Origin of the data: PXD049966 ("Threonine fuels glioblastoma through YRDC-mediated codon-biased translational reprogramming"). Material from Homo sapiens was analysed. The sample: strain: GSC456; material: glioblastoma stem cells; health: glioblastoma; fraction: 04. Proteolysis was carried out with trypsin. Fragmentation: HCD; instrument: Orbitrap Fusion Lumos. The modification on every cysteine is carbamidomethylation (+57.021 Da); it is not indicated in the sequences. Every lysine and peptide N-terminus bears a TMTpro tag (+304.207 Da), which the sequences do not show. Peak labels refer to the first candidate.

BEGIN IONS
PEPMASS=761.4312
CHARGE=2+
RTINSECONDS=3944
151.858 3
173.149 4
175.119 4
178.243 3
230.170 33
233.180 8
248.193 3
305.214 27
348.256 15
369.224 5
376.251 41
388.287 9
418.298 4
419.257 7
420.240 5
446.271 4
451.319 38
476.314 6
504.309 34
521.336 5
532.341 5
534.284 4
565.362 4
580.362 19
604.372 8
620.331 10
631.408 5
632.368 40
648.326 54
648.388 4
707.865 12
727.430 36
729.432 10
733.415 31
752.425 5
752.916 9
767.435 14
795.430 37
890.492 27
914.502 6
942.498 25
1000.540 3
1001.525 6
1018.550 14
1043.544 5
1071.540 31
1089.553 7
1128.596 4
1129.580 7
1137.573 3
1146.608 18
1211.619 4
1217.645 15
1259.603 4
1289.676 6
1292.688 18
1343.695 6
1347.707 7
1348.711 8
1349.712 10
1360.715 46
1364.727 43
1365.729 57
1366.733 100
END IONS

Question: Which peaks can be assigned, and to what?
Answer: tag ion (305.214), a1 (348.256), b1 (376.251), y1 (451.319), a2 (476.314), b2 (504.309), y2 (580.362), a3 (604.372), b3 (632.368), y3 (727.430), p-H2O²⁺ (752.425), p-NH3²⁺ (752.916), a4 (767.435), b4 (795.430), y4 (890.492), a5 (914.502), b5 (942.498), y5-H2O (1000.540), y5-NH3 (1001.525), y5 (1018.550), a6 (1043.544), b6 (1071.540), y6-H2O (1128.596), y6-NH3 (1129.580), y6 (1146.608)

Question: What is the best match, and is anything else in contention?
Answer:
#1 AQQYFEK - 0.99

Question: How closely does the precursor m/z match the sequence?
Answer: That is an error of -0.4 ppm, since the calculated m/z is 761.4315.